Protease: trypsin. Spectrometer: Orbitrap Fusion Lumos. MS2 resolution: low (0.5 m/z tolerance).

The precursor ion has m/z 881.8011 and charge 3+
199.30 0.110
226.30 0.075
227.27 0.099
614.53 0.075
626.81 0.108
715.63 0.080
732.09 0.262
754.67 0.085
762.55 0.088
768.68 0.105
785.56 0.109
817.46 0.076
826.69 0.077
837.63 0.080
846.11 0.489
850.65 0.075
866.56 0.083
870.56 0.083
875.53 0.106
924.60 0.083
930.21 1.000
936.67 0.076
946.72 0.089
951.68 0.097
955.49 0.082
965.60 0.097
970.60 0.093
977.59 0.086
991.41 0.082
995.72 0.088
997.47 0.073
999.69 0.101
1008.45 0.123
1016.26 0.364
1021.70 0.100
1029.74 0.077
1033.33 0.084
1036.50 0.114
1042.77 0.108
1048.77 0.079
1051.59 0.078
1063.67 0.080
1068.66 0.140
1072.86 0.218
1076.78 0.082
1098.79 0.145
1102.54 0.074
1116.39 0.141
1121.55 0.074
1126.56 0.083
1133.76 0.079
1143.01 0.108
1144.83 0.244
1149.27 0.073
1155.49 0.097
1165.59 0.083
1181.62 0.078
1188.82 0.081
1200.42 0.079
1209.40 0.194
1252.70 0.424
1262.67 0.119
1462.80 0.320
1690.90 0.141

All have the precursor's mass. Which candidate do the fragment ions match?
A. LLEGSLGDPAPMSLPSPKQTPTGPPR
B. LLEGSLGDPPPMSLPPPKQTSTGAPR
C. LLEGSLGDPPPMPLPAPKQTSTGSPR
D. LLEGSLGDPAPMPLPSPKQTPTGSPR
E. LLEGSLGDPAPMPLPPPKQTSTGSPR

(D)

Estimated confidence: near certain
Assigned peaks: a(2) (199.30), b(2) (227.27), y(12)++ (626.81), y(14)++ (732.09), b(8) (785.56), y(16)++ (846.11), y(18)++ (930.21), y(20)++ (1016.26), y(10)-NH3 (1051.59), y(21)-H2O++ (1063.67), y(10) (1068.66), y(21)++ (1072.86), y(22)++ (1116.39), b(23)++ (1143.01), y(23)++ (1144.83), y(11) (1155.49), b(12) (1181.62), y(24)++ (1209.40), y(12) (1252.70), y(14) (1462.80), y(16) (1690.90)